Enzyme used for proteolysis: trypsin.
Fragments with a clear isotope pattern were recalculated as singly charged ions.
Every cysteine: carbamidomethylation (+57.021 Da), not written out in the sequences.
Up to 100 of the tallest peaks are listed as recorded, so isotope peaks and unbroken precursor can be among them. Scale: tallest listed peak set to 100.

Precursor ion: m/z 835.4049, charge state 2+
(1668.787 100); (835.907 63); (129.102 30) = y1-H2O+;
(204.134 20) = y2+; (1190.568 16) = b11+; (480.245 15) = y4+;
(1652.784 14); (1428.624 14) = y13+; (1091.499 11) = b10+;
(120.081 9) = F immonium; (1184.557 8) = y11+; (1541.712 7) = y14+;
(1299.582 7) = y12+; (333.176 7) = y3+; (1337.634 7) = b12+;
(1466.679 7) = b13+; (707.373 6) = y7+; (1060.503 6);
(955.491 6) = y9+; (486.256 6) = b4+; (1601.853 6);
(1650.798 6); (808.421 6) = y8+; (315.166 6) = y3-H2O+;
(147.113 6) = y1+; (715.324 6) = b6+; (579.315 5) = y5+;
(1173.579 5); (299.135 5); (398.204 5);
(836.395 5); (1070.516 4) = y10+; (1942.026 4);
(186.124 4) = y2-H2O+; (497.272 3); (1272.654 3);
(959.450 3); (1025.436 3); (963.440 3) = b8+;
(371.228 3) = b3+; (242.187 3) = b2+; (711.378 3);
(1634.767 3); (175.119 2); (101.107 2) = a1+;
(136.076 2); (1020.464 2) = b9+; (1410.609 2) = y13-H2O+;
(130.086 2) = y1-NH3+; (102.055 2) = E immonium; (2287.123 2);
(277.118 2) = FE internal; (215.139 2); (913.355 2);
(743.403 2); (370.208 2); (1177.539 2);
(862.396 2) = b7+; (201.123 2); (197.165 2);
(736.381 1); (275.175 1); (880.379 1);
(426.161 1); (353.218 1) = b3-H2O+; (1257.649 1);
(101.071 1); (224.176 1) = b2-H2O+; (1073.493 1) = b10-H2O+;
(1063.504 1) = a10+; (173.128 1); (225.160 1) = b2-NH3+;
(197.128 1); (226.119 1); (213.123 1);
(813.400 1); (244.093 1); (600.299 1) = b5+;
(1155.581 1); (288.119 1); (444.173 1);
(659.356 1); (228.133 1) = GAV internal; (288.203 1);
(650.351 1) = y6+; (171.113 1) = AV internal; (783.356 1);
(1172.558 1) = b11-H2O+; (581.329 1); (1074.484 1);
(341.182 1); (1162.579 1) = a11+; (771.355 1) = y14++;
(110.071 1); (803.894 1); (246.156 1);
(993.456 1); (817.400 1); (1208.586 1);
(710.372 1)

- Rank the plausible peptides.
  KLEDNDFTGAVFEGK (prob. 99%)

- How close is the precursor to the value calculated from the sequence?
  The error is -2.6 ppm, given a calculated m/z of 835.4070.

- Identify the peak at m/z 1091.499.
  Peak m/z 1091.499 -> b10+: the first 10 residues (KLEDNDFTGA), charge 1+.

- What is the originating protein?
  Large ribosomal subunit protein uL10c (LOC104220685, A0A1U7VU67, Nicotiana sylvestris), residues 150 to 164.